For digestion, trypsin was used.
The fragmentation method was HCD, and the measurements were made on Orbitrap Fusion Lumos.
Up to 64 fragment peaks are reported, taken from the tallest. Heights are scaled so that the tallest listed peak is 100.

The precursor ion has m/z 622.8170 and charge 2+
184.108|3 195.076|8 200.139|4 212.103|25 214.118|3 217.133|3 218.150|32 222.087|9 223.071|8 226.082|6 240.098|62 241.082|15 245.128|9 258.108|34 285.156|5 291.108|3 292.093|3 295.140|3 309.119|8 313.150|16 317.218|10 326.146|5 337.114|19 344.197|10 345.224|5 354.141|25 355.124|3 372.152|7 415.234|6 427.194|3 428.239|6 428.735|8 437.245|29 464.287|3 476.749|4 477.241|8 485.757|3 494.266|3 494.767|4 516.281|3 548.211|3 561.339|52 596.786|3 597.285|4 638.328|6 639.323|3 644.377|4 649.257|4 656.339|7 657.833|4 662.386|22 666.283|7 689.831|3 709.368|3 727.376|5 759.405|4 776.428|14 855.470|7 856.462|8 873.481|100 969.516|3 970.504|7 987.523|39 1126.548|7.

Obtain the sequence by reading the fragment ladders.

The precursor ion (m/z 622.8170, charge 2+) has a neutral mass of 1243.619 Da.

The y series is read from the C-terminus and starts from water plus a proton (19.018):
y2 218.150: +199.132 = a gap (could be A + K, in either order)
y3 317.218: +99.068 = V
y4 464.287: +147.069 = F
y5 561.339: +97.052 = P
y6 662.386: +101.047 = T
y7 776.428: +114.042 = N
y8 873.481: +97.053 = P
y9 987.523: +114.042 = N
From the end of the y ladder to the whole peptide (MH+): 257.10 = a gap (could be A + W, or E + Q, in either order)

From a start of one proton (1.007), the b ions read from the N-terminal end:
b2 258.108: +257.101 = a gap (could be A + W, or C(+57.02) + P, or E + Q, in either order)
b3 372.152: +114.044 = N

Sequence with mass gaps: <gap 257.101>NPNTPFV<gap 199.132>.

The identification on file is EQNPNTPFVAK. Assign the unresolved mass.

- EQ: calculated 257.101, observed 257.101
- AK: calculated 199.132, observed 199.132
Peptide mass: 1243.620 Da (calculated).

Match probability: 99%
Labelled peaks: 184.108 [internal NP-CO] | 200.139 [y2-H2O] | 212.103 [internal NP] | 217.133 [internal PF-CO] | 218.150 [y2] | 240.098 [b2-H2O] | 241.082 [b2-NH3] | 245.128 [internal PF] | 258.108 [b2] | 295.140 [internal PNT-H2O] | 313.150 [internal PNT] | 317.218 [y3] | 326.146 [internal NPN] | 344.197 [internal PFV] | 354.141 [b3-H2O] | 355.124 [b3-NH3] | 372.152 [b3] | 415.234 [internal PFVA] | 427.194 [internal NPNT] | 428.239 [y8-H2O^2] | 428.735 [y8-NH3^2] | 437.245 [y8^2] | 464.287 [y4] | 485.757 [y9-NH3^2] | 494.266 [y9^2] | 561.339 [y5] | 644.377 [y6-H2O] | 656.339 [internal PNTPFV] | 662.386 [y6] | 666.283 [b6-H2O] | 759.405 [y7-NH3] | 776.428 [y7] | 855.470 [y8-H2O] | 856.462 [y8-NH3] | 873.481 [y8] | 969.516 [y9-H2O] | 970.504 [y9-NH3] | 987.523 [y9]